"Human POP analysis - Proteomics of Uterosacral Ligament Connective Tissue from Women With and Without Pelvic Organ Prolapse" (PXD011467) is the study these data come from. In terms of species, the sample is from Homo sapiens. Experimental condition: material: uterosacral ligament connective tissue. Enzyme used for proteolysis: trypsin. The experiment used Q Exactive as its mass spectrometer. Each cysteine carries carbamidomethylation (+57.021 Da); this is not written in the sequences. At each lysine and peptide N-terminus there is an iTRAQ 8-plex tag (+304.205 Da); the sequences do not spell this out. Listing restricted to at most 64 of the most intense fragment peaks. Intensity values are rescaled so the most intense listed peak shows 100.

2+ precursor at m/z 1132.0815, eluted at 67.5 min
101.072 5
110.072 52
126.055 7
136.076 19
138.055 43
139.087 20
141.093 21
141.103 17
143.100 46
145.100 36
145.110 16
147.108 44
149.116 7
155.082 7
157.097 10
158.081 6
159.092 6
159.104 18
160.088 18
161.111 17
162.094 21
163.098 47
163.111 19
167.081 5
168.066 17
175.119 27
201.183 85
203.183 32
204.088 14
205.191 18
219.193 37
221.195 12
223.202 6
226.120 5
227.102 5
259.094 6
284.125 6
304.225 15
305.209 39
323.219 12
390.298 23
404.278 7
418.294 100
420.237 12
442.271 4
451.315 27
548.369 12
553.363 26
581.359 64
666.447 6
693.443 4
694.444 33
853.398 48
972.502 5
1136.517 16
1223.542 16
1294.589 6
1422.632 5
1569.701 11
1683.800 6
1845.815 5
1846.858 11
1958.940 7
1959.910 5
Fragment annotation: 175.119 = y_1 +R, 853.398 = y_7, 1136.517 = y_10 +PAD, 1223.542 = y_11 +S, 1294.589 = y_12 +A, 1422.632 = y_13 +Q, 1569.701 = y_14 +F, 418.294 = b_1 +L, 581.359 = b_2 +Y, 694.444 = b_3 +I, 390.298 = a_1, 553.363 = a_2, 666.447 = a_3, 284.125 = int(PAD), 101.072 = imm. Q, 136.076 = imm. Y
Proposed peptide: LYIFQASPADAGQYVCR
ID confidence: almost certain, 99%
Chemical formula: C95[13C]7H155N26[15N]O29S
Protein: Basement membrane-specific heparan sulfate proteoglycan core protein (HSPG2, P98160)
Taxon: Homo sapiens
Residues the ladder does not order: P8-D10, A11-C16